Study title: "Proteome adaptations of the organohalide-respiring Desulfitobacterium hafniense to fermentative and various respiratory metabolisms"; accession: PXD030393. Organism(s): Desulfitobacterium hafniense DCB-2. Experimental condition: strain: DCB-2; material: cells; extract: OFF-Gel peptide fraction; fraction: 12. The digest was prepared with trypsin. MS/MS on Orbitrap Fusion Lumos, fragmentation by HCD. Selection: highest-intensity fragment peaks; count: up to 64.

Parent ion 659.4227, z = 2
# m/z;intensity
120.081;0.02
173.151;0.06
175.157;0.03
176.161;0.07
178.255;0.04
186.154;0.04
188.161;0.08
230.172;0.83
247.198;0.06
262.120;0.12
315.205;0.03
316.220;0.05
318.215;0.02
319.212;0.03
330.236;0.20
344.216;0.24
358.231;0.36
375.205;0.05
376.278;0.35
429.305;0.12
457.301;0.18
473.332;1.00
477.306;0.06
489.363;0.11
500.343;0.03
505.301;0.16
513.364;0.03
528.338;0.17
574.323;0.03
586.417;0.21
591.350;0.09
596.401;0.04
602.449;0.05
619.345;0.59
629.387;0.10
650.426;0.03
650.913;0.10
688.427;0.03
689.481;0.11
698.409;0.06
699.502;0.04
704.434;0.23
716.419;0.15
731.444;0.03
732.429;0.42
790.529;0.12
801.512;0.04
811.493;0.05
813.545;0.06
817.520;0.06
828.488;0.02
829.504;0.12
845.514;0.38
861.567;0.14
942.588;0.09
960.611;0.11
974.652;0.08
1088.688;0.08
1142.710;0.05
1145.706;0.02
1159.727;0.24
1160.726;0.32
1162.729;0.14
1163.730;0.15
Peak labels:
* 120.081 = imm(F)
* 230.172 = whole tag
* 262.120 = internal-FN
* 330.236 = a1
* 358.231 = b1
* 375.205 = internal-FNI
* 376.278 = y1
* 473.332 = y2
* 477.306 = a2
* 505.301 = b2
* 586.417 = y3
* 591.350 = a3
* 619.345 = b3
* 650.913 = precursor-NH3++
* 699.502 = y4
* 704.434 = a4
* 732.429 = b4
* 813.545 = y5
* 817.520 = a5
* 828.488 = b5-NH3
* 845.514 = b5
* 960.611 = y6
Candidates:
  [TMT6plex]-QFNILPK[TMT6plex] (prob. 0.99)
Modified residues: a TMT 6/10/11-plex tag on the N-terminus and a TMT 6/10/11-plex tag on K7
Chemical formula: C57[13C]8H106N12[15N]2O14
Calculated monoisotopic mass: 1316.8222 Da
Error: +6.6 ppm
Intensity explained: 60%
Cleavages seen: 6 of 6
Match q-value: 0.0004
Species: Desulfitobacterium hafniense
Neutral mass: 1316.831 Da
Order not shown by the fragments: none